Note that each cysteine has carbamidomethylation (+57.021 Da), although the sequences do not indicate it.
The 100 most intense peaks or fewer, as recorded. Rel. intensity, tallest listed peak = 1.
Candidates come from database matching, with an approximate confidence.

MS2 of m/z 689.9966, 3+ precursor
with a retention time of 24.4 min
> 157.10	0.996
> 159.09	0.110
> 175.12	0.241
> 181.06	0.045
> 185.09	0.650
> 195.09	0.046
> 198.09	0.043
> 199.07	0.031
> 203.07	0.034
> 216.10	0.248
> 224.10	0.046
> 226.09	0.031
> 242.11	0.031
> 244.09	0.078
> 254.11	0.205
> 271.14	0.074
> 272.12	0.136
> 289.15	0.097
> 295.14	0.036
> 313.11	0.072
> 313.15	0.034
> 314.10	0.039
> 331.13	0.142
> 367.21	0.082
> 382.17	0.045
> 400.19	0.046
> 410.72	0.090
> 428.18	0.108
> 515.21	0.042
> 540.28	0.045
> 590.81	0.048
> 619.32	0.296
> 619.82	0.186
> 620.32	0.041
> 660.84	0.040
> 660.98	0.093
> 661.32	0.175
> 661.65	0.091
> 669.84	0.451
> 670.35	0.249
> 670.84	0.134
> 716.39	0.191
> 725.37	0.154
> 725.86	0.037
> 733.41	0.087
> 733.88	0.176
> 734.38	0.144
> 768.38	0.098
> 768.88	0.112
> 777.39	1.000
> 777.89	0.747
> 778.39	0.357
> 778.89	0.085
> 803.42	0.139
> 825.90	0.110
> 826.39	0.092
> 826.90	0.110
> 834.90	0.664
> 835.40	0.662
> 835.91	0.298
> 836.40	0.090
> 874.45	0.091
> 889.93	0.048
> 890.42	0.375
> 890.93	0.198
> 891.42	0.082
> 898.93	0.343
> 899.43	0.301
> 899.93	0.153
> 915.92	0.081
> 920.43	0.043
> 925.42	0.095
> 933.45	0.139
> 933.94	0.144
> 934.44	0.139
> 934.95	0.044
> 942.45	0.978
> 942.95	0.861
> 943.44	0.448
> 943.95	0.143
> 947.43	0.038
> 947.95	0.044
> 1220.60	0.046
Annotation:
- y(1) +R, 175.12
- y(6), 733.41
- y(6) 2+, 367.21
- y(7) 2+ +S, 410.72
- y(10) 2+ +STA, 540.28
- y(11) 2+ +T, 590.81
- y(12) 2+ +G, 619.32
- y(13) 2+ +T, 669.84
- y(14) 2+ +Q, 733.88
- y(15) 2+ +S, 777.39
- y(16) 2+ +D, 834.90
- y(17) 2+ +Q, 898.93
- y(18) 2+ +S, 942.45
- y(19) 3+ +P, 660.98
- b(2) +SP, 185.09
- b(3) +S, 272.12
- b(4) +Q, 400.19
- b(5) +D, 515.21
- b(19) 2+, 947.43
- y(6)-NH3, 716.39
- y(7)-NH3, 803.42
- y(8)-NH3, 874.45
- y(12)-NH3, 1220.60
- y(13)-H2O 2+, 660.84
- y(13)-NH3 2+, 661.32
- y(14)-NH3 2+, 725.37
- y(15)-H2O 2+, 768.38
- y(15)-NH3 2+, 768.88
- y(16)-H2O 2+, 825.90
- y(17)-H2O 2+, 889.93
- y(17)-NH3 2+, 890.42
- y(18)-H2O 2+, 933.45
- b(3)-H2O, 254.11
- b(4)-H2O, 382.17
- a(2), 157.10
- internal-SQ-H2O, 198.09
- internal-DS, 203.07
- internal-SQ, 216.10
- internal-QD, 244.09
- internal-PSQ-H2O, 295.14
- internal-SQD-H2O, 313.11
- internal-PSQ, 313.15
- internal-SQD, 331.13
- internal-PSQD, 428.18
- y(12) 2+ 13C, 619.82
- y(12) 2+ 13C2, 620.32
- y(13) 2+ 13C, 670.35
- y(13) 2+ 13C2, 670.84
- y(14) 2+ 13C, 734.38
- y(15) 2+ 13C, 777.89
- y(15) 2+ 13C2, 778.39
- y(15) 2+ 13C3, 778.89
- y(16)-H2O 2+ 13C, 826.39
- y(16)-H2O 2+ 13C2, 826.90
- y(16) 2+ 13C, 835.40
- y(16) 2+ 13C2, 835.91
- y(16) 2+ 13C3, 836.40
- y(17)-NH3 2+ 13C, 890.93
- y(17)-NH3 2+ 13C2, 891.42
- y(17) 2+ 13C, 899.43
- y(18)-H2O 2+ 13C, 933.94
- y(18)-H2O 2+ 13C2, 934.44
- y(18)-H2O 2+ 13C3, 934.95
- y(18) 2+ 13C, 942.95
- y(18) 2+ 13C2, 943.44
- y(18) 2+ 13C3, 943.95
Match: SPSQDSQTGTSTASPTGFRR
ID confidence: 99%
Also possible: n/a
Explained intensity: 93%
Backbone bonds with an ion: 13 of 19
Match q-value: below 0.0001
Neutral mass: 2066.968 Da
Order not shown by the fragments: S11-A13, P15-R19

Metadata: Origin (species): Toxoplasma gondii RH. Protein cleavage by trypsin. MS used: Q Exactive.